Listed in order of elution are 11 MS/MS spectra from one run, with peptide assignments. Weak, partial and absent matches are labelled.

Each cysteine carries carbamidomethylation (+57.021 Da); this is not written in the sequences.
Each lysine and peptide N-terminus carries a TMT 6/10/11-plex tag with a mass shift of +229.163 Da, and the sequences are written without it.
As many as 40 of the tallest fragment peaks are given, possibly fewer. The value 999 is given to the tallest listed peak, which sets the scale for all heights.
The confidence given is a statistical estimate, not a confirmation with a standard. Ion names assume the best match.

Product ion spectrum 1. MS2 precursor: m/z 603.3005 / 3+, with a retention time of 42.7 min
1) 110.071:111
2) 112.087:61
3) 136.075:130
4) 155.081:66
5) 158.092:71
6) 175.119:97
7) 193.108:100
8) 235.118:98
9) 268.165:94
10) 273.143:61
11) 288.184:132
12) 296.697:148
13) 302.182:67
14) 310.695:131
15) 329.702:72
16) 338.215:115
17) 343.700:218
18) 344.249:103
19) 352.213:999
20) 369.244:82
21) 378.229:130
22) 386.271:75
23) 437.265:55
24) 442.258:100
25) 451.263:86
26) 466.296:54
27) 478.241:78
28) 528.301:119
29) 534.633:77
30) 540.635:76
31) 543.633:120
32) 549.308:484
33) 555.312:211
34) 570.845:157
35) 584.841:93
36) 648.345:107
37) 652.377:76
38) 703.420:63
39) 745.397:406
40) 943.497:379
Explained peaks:
| m/z | ion |
|---|---|
| 175.12 | y1 |
| 386.27 | b1 |
| 310.70 | b3 2+ |
| 158.09 | y1-NH3 |
| 478.24 | y4-CH4SO |
| 648.35 | y6-CH4SO |
| 745.40 | y7-CH4SO |
| 943.50 | y9-CH4SO |
| 466.30 | b2-NH3 |
| 302.18 | b3-NH3 2+ |
| 703.42 | b4-H3PO4 |
| 352.21 | b4-H3PO4 2+ |
| 451.26 | b6-H3PO4 2+ |
| 528.30 | b8-H3PO4 2+ |
| 584.84 | b9-H3PO4 2+ |
| 268.17 | PGI internal |
| 110.07 | imm H |
| 112.09 | imm R-NH3 |
| 136.08 | imm Y |
Proposed sequence: RPHT(+79.97)PTPGIYM(+15.99)GR - unlikely, 30%

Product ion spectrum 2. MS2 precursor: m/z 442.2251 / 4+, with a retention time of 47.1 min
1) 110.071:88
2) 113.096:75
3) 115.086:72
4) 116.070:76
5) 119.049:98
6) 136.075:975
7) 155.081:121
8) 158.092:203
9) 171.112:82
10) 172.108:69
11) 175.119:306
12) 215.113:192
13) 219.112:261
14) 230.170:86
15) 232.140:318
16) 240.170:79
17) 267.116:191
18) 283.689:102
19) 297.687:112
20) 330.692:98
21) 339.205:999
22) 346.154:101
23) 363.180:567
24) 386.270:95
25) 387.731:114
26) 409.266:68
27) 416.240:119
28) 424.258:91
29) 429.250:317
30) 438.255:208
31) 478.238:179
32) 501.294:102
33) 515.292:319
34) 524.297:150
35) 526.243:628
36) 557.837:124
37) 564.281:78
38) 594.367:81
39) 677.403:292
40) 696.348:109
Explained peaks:
| m/z | ion |
|---|---|
| 175.12 | y1 |
| 232.14 | y2 |
| 363.18 | y3 |
| 526.24 | y4 |
| 696.35 | y6 |
| 386.27 | b1 |
| 594.37 | b3 |
| 297.69 | b3 2+ |
| 564.28 | b8 2+ |
| 158.09 | y1-NH3 |
| 215.11 | y2-NH3 |
| 346.15 | y3-NH3 |
| 677.40 | b4-H3PO4 |
| 339.21 | b4-H3PO4 2+ |
| 387.73 | b5-H3PO4 2+ |
| 438.26 | b6-H3PO4 2+ |
| 478.24 | b6-H2O 2+ |
| 515.29 | b8-H3PO4 2+ |
| 155.08 | PG internal |
| 171.11 | GI internal |
| 110.07 | imm H |
| 136.08 | imm Y |
| 230.17 | intact tag |
Proposed sequence: RAHT(+79.97)PTPGIYMGR - confident, 99%
Molecular formula: C71[13C]4H122N22[15N]O22PS; Precursor mass error: +0.9 ppm; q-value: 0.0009; Protein's organism: Homo sapiens

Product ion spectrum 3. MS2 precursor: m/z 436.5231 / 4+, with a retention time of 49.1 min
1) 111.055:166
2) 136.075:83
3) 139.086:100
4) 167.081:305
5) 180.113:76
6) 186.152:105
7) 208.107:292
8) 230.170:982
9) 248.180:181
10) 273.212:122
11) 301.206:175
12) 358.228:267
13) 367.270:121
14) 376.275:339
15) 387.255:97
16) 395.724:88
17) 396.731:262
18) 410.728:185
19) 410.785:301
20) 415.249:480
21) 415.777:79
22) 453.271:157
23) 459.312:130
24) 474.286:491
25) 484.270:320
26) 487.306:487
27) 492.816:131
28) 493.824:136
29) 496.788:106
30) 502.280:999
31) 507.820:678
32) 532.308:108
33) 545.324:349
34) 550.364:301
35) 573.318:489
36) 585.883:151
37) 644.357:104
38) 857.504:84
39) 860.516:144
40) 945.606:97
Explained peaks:
| m/z | ion |
|---|---|
| 376.28 | y1 |
| 367.27 | y2 2+ |
| 410.79 | y3 2+ |
| 459.31 | y4 2+ |
| 493.82 | y5 2+ |
| 550.36 | y6 2+ |
| 585.88 | y7 2+ |
| 301.21 | b1 |
| 358.23 | b2 |
| 415.25 | b3 |
| 502.28 | b4 |
| 573.32 | b5 |
| 644.36 | b6 |
| 484.27 | b4-H2O |
| 273.21 | a1 |
| 387.26 | a3 |
| 474.29 | a4 |
| 545.32 | a5 |
| 139.09 | S(-18.01)P-CO internal |
| 167.08 | S(-18.01)P internal |
| 230.17 | intact tag |
Proposed sequence: AGGSAALS(-18.01)PSKK - probable, 90%
Molecular formula: C69[13C]12H138N17[15N]3O21; Precursor mass error: -1.5 ppm; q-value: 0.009; Protein's organism: Homo sapiens

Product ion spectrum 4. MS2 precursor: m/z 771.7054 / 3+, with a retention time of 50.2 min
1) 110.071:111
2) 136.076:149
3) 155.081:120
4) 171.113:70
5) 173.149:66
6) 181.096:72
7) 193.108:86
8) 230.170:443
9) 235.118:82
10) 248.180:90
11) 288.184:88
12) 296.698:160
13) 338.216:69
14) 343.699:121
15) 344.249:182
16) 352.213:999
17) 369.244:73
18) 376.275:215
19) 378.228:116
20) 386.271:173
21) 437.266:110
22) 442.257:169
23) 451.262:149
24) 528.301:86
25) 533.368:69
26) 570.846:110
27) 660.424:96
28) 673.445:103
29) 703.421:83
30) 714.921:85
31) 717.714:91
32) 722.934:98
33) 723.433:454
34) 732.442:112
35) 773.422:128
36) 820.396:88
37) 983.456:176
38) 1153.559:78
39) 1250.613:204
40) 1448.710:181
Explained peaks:
| m/z | ion |
|---|---|
| 386.27 | b1 |
| 1153.56 | b8 |
| 820.40 | y8-CH4SO |
| 983.46 | y9-CH4SO |
| 1250.61 | y12-CH4SO |
| 1448.71 | y14-CH4SO |
| 703.42 | b4-H3PO4 |
| 352.21 | b4-H3PO4 2+ |
| 451.26 | b6-H3PO4 2+ |
| 528.30 | b8-H3PO4 2+ |
| 110.07 | imm H |
| 136.08 | imm Y |
| 230.17 | intact tag |
Proposed sequence: RPHT(+79.97)PTPGIYM(+15.99)GRPTYGS - possible, 60%

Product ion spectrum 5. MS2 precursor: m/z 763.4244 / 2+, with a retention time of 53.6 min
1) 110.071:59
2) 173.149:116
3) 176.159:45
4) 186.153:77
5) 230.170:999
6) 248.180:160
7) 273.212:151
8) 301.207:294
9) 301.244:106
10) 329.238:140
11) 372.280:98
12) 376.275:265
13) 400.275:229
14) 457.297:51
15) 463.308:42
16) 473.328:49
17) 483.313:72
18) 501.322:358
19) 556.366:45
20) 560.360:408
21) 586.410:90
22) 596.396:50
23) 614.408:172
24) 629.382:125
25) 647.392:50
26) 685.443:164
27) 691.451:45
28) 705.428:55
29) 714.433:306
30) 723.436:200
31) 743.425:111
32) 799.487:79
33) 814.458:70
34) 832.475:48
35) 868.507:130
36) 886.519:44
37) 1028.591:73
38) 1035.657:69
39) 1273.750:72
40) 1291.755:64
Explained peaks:
| m/z | ion |
|---|---|
| 376.28 | y1 |
| 463.31 | y2 |
| 560.36 | y3 |
| 301.21 | b1 |
| 400.28 | b2 |
| 501.32 | b3 |
| 614.41 | b4 |
| 685.44 | b5 |
| 799.49 | b6 |
| 629.38 | y4-H3PO4 |
| 743.43 | y5-H3PO4 |
| 814.46 | y6-H3PO4 |
| 1028.59 | y8-H3PO4 |
| 483.31 | b3-H2O |
| 596.40 | b4-H2O |
| 868.51 | b7-H3PO4 |
| 273.21 | a1 |
| 372.28 | a2 |
| 473.33 | a3 |
| 586.41 | a4 |
| 714.43 | parent-H3PO4 2+ |
| 230.17 | intact tag |
Proposed sequence: AVTIANS(+79.97)PSK - confident, 99%
Molecular formula: C58[13C]8H115N14[15N]2O22P; Precursor mass error: +1.6 ppm; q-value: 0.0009; Protein's organism: Homo sapiens

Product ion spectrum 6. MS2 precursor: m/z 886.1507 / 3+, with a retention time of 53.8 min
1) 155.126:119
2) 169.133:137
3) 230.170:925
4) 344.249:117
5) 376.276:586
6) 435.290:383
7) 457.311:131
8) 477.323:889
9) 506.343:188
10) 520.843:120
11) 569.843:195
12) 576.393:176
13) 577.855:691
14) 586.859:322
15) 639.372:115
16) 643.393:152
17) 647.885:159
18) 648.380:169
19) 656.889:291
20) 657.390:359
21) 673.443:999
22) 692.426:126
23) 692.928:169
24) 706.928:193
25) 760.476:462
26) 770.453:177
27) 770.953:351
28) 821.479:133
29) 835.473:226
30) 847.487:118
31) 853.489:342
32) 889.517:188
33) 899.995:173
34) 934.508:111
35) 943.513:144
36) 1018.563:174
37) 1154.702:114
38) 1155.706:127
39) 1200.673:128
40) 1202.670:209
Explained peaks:
| m/z | ion |
|---|---|
| 376.28 | y1 |
| 477.32 | y2 |
| 576.39 | y3 |
| 673.44 | y4 |
| 760.48 | y5 |
| 889.52 | y6 |
| 1018.56 | y7 |
| 435.29 | b4-H3PO4 2+ |
| 1154.70 | b7-H3PO4 |
| 577.86 | b7-H3PO4 2+ |
| 656.89 | b9-H3PO4 2+ |
| 770.45 | b11-H3PO4 2+ |
| 230.17 | intact tag |
| 657.39 | b9-H3PO4 2+ M+1 |
| 770.95 | b11-H3PO4 2+ M+1 |
| 1155.71 | b7-H3PO4 M+1 |
Proposed sequence: RKGS(+79.97)AVDASVQEESPVTK at M+1 - probable, 95%
Molecular formula: C102[13C]12H195N27[15N]3O39P; Protein's organism: Homo sapiens

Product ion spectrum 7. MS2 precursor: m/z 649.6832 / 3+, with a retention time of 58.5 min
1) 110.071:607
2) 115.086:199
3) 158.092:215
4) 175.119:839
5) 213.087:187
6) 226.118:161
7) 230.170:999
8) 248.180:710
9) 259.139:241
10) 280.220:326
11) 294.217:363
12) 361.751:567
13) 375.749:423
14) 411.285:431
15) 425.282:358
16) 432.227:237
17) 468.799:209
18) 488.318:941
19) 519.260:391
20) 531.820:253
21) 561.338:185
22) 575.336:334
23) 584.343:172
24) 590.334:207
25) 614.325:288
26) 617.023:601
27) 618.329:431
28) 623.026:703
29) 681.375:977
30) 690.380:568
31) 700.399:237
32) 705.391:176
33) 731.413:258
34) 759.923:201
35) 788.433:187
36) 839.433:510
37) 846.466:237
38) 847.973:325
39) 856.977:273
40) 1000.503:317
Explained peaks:
| m/z | ion |
|---|---|
| 175.12 | y1 |
| 488.32 | y4 |
| 700.40 | y6 |
| 294.22 | b1 2+ |
| 375.75 | b2 2+ |
| 425.28 | b3 2+ |
| 468.80 | b4 2+ |
| 158.09 | y1-NH3 |
| 259.14 | y2-NH3 |
| 1000.50 | y10-H3PO4 |
| 531.82 | b6-H3PO4 2+ |
| 575.34 | b7-H3PO4 2+ |
| 681.38 | b9-H3PO4 2+ |
| 617.02 | parent-H3PO4 3+ |
| 230.17 | intact tag |
Proposed sequence: KYVSGS(+79.97)SPDLVTR - likely, 70% / KYVSGSS(+79.97)PDLVTR - unlikely, 25%
These differ only in where the modification sits.
Protein's organism: Homo sapiens

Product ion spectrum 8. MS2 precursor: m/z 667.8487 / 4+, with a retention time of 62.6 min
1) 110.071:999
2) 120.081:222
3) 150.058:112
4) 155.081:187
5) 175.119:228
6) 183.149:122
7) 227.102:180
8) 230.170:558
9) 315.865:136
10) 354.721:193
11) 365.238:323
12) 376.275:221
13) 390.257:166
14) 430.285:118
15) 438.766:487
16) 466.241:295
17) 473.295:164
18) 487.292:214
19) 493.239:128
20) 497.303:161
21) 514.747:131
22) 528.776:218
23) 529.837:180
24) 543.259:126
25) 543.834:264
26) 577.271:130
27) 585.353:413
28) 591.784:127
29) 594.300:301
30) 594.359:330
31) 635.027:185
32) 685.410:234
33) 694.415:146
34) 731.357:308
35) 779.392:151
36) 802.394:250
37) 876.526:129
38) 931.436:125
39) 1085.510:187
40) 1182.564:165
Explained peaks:
| m/z | ion |
|---|---|
| 175.12 | y1 |
| 466.24 | y4 |
| 594.30 | y5 |
| 731.36 | y6 |
| 802.39 | y7 |
| 931.44 | y8 |
| 514.75 | y9 2+ |
| 1085.51 | y10 |
| 543.26 | y10 2+ |
| 1182.56 | y11 |
| 591.78 | y11 2+ |
| 354.72 | b4 2+ |
| 577.27 | y5-NH3 |
| 497.30 | b2-NH3 |
| 594.36 | b3-NH3 |
| 876.53 | b6-H3PO4 |
| 438.77 | b6-H3PO4 2+ |
| 487.29 | b7-H3PO4 2+ |
| 543.83 | b8-H3PO4 2+ |
| 694.42 | b11-H3PO4 2+ |
| 155.08 | PG internal |
| 227.10 | PE internal |
| 110.07 | imm H |
| 120.08 | imm F |
| 230.17 | intact tag |
Proposed sequence: RQPPVS(+79.97)PLTLSPGPEAHQGFSR at M+1 - confident, 99%
Molecular formula: C112[13C]4H185N33[15N]O36P; Protein's organism: Homo sapiens

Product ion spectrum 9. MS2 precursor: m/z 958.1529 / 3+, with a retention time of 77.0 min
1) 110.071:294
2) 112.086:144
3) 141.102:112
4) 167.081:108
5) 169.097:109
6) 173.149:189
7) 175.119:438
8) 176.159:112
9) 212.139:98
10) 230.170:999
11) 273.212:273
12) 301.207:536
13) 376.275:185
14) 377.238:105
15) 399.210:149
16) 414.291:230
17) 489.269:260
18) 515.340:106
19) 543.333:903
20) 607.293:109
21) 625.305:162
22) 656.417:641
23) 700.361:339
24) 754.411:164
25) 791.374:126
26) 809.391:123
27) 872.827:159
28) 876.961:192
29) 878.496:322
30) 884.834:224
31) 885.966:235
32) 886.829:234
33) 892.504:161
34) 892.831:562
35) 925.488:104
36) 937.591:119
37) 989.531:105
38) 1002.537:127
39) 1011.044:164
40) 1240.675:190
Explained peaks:
| m/z | ion |
|---|---|
| 175.12 | y1 |
| 399.21 | y3 |
| 625.31 | y5 |
| 809.39 | y7 |
| 301.21 | b1 |
| 414.29 | b2 |
| 543.33 | b3 |
| 656.42 | b4 |
| 937.59 | b7 |
| 607.29 | y5-H2O |
| 791.37 | y7-H2O |
| 273.21 | a1 |
| 515.34 | a3 |
| 110.07 | imm H |
| 112.09 | imm R-NH3 |
| 230.17 | intact tag |
Proposed sequence: ALELPLAAS(+79.97)SIPRPRT(+79.97)PSPESHR at M+1 - unlikely, 25% / ALELPLAASSIPRPRT(+79.97)PS(+79.97)PESHR at M+1 - unlikely, 20% / ALELPLAASS(+79.97)IPRPRT(+79.97)PSPESHR at M+1 - unlikely, 15% / ALELPLAAS(+79.97)SIPRPRTPS(+79.97)PESHR at M+1 - unlikely, 15%
These differ only in where the modification sits.

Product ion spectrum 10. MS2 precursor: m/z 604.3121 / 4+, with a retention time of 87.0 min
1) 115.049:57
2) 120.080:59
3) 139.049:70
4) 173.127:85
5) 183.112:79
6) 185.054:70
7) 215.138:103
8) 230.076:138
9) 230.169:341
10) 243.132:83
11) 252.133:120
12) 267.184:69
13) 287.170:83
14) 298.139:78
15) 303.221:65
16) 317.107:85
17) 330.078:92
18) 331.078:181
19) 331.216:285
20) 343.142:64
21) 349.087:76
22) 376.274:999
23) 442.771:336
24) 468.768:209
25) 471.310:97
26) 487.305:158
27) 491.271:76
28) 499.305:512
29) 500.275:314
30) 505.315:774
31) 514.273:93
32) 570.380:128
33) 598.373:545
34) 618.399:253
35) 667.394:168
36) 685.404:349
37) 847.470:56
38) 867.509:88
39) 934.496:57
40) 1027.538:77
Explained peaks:
| m/z | ion |
|---|---|
| 376.27 | y1 |
| 505.32 | y2 |
| 618.40 | y3 |
| 847.47 | y5 |
| 934.50 | y6 |
| 331.22 | b1 |
| 499.31 | b3 |
| 598.37 | b4 |
| 685.40 | b5 |
| 487.31 | y2-H2O |
| 667.39 | b5-H2O |
| 867.51 | b7-H3PO4 |
| 1027.54 | b8-H3PO4 |
| 303.22 | a1 |
| 471.31 | a3 |
| 570.38 | a4 |
| 215.14 | LE-CO internal |
| 230.08 | N(+0.98)N internal |
| 243.13 | LE internal |
| 317.11 | SN(+0.98)N internal |
| 230.17 | intact tag |
Proposed sequence: TPAVSIS(+79.97)CLELSN(+0.98)NLEK - possible, 55% / TPAVSIS(+79.97)CLELSNN(+0.98)LEK - unlikely, 35%
Protein's organism: Homo sapiens

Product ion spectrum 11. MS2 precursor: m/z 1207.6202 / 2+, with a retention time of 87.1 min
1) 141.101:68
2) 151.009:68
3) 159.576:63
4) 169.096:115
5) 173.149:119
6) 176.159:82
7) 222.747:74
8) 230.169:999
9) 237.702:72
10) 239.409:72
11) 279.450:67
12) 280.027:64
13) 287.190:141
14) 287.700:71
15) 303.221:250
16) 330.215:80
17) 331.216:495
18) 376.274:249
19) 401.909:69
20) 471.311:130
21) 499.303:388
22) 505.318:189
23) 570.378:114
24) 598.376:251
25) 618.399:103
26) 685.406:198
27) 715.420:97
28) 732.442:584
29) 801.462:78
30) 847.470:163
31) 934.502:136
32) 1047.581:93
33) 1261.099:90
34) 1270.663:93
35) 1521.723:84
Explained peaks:
| m/z | ion |
|---|---|
| 376.27 | y1 |
| 505.32 | y2 |
| 618.40 | y3 |
| 732.44 | y4 |
| 847.47 | y5 |
| 934.50 | y6 |
| 1047.58 | y7 |
| 331.22 | b1 |
| 499.30 | b3 |
| 598.38 | b4 |
| 685.41 | b5 |
| 715.42 | y4-NH3 |
| 303.22 | a1 |
| 471.31 | a3 |
| 570.38 | a4 |
| 141.10 | PA-CO internal |
| 169.10 | PA internal |
| 230.17 | intact tag |
Proposed sequence: TPAVSIS(+79.97)CLELSN(+0.98)NLEK - probable, 90%
Molecular formula: C95[13C]8H175N22[15N]2O37PS; Precursor mass error: +1.7 ppm; Protein's organism: Homo sapiens

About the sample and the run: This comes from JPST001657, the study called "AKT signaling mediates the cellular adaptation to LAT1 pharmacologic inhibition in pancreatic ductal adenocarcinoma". This one is from Homo sapiens. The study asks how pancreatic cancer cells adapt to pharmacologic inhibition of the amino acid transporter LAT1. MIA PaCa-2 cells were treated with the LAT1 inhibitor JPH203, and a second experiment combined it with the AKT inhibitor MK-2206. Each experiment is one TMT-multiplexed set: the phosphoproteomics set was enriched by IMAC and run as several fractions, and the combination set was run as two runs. The digesting enzyme was trypsin. Spectrometer: Q Exactive.